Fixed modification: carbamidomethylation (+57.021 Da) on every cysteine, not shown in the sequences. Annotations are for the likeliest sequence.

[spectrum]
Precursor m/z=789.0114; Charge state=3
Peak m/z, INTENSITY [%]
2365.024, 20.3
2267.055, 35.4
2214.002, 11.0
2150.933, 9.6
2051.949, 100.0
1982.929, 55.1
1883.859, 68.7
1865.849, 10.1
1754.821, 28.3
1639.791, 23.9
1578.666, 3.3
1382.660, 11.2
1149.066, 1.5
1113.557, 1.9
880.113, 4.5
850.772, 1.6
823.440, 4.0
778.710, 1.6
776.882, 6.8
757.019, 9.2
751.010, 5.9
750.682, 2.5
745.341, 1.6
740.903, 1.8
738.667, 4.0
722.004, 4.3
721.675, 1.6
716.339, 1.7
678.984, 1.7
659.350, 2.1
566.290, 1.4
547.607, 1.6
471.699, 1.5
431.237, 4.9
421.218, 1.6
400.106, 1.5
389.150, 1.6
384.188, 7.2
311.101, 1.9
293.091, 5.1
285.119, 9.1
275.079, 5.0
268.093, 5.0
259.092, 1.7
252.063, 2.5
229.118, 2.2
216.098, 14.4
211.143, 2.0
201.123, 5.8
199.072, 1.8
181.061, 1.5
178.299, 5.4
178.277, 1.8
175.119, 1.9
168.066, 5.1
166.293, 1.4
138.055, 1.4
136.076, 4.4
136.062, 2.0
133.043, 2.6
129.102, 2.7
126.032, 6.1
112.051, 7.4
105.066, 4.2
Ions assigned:
175.119,y1 +R
431.237,y4 +NAA
659.350,y6 +ID
1382.660,y11
776.882,y13 2+ +GL
1639.791,y14 +S
1754.821,y15 +D
1883.859,y16 +E
1982.929,y17 +V
216.098,b2 +SQ
1865.849,y16-H2O
2051.949,y18-H3PO4
199.072,b2-NH3
285.119,b3-H3PO4
384.188,b4-H3PO4
2365.024,p
201.123,internal VE-CO
229.118,internal VE
Likeliest peptide: SQS[+79.9663]VEDSGLHDRWEIDNAAR (almost certain, 99%)
Bonds covered: 10 of 19 | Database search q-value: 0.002 | Species: Exaiptasia diaphana | Measured neutral mass: 2364.012 Da | Residues whose order the peaks leave open: S1-Q2, G8-L9, H10-E14, I15-D16, N17-A19

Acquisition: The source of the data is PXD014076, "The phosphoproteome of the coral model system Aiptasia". Sampled organism(s): Exaiptasia diaphana. Phosphoproteomics of the sea anemone Aiptasia comparing aposymbiotic (symbiont-free) and symbiotic anemones. Experimental condition: material: whole anemones; extract: TiO2 phosphopeptide enrichment after high pH fractionation. Digest: trypsin. Fragment peaks have been charge-reduced to 1+ wherever their charge could be determined.